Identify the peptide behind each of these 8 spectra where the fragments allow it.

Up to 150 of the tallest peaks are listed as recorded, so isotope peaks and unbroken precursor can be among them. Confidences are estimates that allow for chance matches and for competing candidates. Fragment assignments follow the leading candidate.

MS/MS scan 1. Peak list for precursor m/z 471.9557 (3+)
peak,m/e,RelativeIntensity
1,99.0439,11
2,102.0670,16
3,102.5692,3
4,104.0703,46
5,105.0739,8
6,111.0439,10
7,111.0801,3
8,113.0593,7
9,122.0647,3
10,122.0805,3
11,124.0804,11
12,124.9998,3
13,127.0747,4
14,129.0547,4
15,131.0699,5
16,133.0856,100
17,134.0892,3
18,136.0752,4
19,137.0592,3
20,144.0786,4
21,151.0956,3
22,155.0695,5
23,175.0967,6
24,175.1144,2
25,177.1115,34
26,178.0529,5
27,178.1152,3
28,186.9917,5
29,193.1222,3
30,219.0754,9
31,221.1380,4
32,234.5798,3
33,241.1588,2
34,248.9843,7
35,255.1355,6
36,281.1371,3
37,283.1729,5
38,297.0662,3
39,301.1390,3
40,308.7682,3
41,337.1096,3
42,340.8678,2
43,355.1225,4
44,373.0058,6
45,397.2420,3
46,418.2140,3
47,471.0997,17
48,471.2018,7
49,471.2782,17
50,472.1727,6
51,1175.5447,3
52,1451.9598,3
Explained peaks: -
Best hit: not identified

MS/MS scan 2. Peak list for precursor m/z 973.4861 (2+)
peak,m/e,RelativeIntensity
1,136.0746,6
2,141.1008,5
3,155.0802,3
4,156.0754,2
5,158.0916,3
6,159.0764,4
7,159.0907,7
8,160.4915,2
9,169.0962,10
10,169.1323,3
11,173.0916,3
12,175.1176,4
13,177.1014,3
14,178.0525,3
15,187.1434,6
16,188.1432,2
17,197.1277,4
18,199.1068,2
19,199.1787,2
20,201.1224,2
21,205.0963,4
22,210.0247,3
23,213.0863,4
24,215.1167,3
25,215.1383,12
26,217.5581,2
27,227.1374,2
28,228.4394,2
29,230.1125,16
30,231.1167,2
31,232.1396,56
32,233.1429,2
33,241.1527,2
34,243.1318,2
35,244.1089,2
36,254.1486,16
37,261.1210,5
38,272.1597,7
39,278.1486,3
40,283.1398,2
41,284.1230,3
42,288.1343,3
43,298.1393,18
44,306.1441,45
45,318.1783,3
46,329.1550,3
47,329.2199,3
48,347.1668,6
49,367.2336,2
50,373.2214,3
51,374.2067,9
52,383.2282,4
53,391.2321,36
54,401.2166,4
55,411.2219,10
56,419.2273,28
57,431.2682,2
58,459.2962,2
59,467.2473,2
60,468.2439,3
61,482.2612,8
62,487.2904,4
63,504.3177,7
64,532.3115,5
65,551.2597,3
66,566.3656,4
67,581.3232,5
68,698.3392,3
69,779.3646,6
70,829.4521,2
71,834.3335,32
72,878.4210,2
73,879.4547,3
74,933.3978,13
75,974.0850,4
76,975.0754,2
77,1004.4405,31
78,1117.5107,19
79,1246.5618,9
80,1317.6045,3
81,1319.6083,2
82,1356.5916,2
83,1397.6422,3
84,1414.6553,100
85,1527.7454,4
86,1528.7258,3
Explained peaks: -
Best hit: no reliable match

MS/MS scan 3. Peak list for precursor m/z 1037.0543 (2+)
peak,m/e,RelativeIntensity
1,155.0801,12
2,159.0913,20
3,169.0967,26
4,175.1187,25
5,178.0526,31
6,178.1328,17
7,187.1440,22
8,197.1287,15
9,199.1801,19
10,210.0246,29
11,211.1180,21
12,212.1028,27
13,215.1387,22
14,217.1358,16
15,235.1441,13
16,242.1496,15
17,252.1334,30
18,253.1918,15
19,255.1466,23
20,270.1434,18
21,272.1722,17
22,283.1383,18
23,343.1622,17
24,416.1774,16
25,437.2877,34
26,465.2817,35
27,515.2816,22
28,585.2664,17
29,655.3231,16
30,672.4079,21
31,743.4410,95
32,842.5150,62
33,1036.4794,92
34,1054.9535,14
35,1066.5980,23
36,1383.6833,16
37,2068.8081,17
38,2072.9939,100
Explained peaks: -
Best hit: no confident match

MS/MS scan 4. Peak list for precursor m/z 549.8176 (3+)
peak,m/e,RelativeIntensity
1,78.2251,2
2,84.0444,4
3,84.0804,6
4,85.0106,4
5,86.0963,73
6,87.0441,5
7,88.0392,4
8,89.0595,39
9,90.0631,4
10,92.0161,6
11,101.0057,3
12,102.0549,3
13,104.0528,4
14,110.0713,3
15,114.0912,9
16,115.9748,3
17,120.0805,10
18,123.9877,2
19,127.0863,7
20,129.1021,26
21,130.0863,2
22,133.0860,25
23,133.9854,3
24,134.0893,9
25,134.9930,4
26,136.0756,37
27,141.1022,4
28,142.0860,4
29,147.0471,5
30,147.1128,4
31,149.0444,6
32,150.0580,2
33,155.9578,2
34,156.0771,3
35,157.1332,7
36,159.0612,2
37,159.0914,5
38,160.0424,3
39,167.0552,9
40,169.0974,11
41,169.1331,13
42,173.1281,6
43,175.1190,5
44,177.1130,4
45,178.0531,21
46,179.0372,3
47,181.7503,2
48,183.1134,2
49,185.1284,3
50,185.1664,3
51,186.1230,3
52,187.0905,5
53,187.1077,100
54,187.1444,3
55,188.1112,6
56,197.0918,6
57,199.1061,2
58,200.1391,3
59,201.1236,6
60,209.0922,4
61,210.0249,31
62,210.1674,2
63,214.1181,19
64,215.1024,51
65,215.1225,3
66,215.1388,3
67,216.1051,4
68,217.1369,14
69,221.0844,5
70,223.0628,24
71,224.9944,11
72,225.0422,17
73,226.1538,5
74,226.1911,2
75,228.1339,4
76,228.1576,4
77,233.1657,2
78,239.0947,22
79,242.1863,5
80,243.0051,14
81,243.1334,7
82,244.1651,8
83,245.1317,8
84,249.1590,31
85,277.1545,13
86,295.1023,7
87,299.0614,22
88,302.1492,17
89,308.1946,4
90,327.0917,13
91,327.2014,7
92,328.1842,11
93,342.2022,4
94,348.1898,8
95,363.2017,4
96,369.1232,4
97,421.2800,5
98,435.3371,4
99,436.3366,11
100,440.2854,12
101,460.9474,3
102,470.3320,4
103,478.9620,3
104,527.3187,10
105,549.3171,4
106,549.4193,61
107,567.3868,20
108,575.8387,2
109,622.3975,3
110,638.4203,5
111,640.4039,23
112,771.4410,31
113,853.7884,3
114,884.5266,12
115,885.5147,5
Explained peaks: -
Best hit: no confident match

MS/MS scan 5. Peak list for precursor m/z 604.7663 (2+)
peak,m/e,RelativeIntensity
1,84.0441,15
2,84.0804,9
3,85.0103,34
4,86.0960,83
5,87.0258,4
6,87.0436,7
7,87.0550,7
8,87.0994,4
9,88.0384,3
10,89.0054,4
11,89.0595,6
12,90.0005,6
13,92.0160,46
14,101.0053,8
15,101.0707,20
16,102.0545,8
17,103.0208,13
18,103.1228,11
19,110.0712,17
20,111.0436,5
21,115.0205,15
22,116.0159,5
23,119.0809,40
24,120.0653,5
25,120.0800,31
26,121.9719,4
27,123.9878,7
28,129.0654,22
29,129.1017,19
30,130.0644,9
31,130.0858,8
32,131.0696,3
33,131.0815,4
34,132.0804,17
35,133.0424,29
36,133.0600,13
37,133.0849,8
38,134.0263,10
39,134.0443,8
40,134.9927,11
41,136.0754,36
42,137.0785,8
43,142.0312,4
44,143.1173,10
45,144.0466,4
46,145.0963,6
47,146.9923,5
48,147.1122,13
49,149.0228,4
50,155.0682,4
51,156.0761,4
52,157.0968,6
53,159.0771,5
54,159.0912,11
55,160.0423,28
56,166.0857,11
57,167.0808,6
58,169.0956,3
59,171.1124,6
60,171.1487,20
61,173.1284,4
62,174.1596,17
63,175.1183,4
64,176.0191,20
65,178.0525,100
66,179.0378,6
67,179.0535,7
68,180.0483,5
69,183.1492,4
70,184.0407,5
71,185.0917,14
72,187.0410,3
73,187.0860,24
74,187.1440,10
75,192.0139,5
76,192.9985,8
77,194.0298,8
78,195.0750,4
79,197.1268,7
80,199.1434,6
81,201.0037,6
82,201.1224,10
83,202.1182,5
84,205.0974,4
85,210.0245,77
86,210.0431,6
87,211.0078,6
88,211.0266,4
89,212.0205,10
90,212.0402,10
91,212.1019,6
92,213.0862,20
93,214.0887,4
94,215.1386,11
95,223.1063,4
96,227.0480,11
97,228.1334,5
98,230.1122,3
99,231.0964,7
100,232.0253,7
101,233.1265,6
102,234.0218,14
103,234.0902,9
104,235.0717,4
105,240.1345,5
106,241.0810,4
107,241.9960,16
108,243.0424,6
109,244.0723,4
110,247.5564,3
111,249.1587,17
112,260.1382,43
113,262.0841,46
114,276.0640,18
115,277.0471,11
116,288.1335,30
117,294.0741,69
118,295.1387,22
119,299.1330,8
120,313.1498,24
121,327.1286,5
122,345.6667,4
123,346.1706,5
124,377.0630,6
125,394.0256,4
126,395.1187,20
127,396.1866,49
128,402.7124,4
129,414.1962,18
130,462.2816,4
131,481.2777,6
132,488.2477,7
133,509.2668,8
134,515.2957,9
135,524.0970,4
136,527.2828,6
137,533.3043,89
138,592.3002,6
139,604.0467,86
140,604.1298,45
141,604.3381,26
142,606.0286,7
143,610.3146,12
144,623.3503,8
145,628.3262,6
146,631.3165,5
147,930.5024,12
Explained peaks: -
Best hit: no peptide assigned

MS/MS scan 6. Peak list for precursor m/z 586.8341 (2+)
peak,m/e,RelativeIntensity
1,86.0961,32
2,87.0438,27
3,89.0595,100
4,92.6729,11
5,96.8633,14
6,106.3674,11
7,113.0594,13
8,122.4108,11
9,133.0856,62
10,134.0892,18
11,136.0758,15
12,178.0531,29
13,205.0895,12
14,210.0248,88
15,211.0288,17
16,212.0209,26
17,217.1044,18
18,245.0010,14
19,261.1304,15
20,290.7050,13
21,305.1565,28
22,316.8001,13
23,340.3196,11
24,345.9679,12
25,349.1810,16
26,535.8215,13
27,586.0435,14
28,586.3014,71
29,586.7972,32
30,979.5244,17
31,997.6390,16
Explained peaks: -
Best hit: no reliable match

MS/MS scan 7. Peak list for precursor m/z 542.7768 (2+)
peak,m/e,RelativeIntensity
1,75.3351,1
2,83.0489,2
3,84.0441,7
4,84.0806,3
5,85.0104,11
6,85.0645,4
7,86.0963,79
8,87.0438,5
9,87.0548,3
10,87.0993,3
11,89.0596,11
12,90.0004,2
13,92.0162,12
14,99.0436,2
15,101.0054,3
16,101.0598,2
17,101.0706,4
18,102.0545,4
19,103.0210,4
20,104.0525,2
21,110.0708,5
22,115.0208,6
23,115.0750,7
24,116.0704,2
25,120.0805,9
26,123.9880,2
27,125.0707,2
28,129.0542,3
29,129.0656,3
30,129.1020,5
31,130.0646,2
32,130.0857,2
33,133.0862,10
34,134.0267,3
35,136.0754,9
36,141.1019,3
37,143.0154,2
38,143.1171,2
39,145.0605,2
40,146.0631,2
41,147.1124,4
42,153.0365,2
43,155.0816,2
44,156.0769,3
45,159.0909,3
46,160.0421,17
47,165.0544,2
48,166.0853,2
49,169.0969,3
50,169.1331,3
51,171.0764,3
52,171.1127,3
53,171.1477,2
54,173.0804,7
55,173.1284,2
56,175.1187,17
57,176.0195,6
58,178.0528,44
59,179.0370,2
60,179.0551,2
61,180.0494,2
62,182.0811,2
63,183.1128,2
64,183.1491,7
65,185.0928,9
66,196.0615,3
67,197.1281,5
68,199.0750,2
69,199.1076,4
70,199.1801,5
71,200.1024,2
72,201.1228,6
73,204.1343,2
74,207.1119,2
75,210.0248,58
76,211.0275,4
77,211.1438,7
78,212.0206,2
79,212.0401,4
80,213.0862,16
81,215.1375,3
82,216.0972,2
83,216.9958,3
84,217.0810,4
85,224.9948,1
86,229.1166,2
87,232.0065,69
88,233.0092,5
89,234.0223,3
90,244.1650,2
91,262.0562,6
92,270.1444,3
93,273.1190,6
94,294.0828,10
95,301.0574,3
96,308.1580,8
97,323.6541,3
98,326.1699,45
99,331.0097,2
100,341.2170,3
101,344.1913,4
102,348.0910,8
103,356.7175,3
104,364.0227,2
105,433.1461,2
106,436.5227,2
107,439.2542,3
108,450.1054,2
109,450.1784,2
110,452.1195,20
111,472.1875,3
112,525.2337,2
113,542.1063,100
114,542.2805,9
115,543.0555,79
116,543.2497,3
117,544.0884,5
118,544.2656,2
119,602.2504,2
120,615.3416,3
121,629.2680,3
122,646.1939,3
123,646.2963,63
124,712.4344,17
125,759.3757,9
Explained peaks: 175.1187 y1 +R; 450.1784 y3 +C(cam)D; 646.2963 y5 +PV; 323.6541 y5 2+; 759.3757 y6 +L; 213.0862 b2 +DP; 326.1699 b3 +L; 439.2542 b4 +L; 273.1190 y2-NH3; 433.1461 y3-NH3; 629.2680 y5-NH3; 308.1580 b3-H2O; 185.0928 a2; 472.1875 PVC(cam)D internal; 86.0963 imm(L/I); 87.0993 imm(L/I) 13C
Best hit: DPLLPVC(cam)DR
Confidence in the match: uncertain

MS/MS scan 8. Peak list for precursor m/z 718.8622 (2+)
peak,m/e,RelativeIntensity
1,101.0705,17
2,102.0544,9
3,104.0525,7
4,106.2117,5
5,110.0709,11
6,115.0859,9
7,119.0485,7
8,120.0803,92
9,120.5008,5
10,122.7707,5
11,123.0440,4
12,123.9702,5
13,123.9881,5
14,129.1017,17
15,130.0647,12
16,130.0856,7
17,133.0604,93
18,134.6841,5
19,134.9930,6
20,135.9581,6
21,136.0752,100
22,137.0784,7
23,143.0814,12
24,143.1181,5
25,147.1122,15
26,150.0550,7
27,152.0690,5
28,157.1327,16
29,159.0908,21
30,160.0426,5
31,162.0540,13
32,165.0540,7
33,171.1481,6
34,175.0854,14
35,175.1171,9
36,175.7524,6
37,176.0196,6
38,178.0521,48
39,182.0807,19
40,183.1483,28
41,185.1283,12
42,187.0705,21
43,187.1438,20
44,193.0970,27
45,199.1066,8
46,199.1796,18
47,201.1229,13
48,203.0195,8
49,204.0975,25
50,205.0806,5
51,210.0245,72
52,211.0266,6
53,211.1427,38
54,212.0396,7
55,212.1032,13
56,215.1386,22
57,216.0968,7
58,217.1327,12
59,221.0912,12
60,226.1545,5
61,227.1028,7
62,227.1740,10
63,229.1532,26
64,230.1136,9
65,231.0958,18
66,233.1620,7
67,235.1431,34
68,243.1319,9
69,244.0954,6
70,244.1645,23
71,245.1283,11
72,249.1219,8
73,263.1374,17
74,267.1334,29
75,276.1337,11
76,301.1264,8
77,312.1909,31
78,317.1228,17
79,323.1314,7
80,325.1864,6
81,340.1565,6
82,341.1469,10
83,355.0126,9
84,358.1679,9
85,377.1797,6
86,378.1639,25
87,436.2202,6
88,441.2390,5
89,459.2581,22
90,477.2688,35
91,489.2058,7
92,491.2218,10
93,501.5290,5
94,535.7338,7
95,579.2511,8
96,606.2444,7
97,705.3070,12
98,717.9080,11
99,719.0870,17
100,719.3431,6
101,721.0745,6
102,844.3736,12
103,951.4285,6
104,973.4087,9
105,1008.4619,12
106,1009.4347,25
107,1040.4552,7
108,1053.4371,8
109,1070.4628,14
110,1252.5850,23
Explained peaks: -
Best hit: unknown

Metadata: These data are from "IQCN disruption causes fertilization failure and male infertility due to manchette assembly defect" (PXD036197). Organism of origin: Mus musculus. The study examines how loss of the IQ-motif protein IQCN causes sperm head defects and fertilization failure. Calmodulin was immunoprecipitated from testes of wild-type and Iqcn knockout mice (two per group) and co-precipitated proteins were quantified label-free by LC-MS to find calmodulin-binding proteins altered by IQCN loss. The peptides come from proteins digested with trypsin. Which instrument? Q Exactive HF. Charge deconvolution was applied to those fragments whose charge was readable.